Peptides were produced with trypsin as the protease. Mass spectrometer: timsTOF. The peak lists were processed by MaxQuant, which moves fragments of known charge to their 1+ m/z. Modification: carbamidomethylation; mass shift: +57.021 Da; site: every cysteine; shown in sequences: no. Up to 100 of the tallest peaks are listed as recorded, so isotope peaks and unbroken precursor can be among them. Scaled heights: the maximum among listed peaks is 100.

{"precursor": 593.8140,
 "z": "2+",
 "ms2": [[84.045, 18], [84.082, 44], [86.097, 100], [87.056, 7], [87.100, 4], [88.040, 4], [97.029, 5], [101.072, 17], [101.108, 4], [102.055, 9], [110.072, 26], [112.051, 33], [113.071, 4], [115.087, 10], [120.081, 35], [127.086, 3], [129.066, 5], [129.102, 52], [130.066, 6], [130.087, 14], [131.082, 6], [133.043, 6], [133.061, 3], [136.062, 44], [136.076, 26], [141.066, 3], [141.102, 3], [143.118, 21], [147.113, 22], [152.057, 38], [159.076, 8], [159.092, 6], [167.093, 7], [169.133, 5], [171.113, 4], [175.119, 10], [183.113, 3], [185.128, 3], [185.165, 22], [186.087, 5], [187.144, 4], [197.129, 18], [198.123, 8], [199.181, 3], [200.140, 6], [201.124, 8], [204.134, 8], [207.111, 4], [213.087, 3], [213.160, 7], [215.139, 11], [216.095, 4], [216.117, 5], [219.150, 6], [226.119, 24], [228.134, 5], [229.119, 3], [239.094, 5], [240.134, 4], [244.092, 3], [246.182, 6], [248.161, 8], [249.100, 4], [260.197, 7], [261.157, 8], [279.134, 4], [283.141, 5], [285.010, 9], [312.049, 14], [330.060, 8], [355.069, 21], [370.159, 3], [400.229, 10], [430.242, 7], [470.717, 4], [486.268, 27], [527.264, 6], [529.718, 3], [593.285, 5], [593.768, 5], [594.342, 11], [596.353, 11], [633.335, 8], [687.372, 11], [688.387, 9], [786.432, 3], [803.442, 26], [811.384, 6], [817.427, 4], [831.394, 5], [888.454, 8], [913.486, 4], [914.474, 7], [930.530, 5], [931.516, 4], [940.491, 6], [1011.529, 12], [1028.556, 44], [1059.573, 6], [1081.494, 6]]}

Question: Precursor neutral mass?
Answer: Evaluating 2 × (m/z − 1.00728) gives 1185.613 Da.

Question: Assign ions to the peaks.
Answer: y(1) +K (147.113), y(2) +G (204.134), y(3) +G (261.157), y(5) +PQ (486.268), y(6) +F (633.335), y(8) +GL (803.442), y(10) +PQ (1028.556), b(2) +GT (159.076), y(1)-H2O (129.102), y(1)-NH3 (130.087), y(9)-NH3 (914.474), y(10)-NH3 (1011.529), b(2)-H2O (141.066), a(2) (131.082), a(3) (228.134), internal-PQG (283.141), imm. Q-NH3 (84.045), imm. K-NH3 (84.082), imm. L/I (86.097), imm. Q (101.072), imm. K (101.108), imm. F (120.081), imm. L/I isotope (87.100)

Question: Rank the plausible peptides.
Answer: GTPQGLFPQGGK, probability 99%

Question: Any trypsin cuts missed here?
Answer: Count: 0.

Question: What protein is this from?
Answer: Chromogranin-A (Chga, P26339), residues 320 to 331.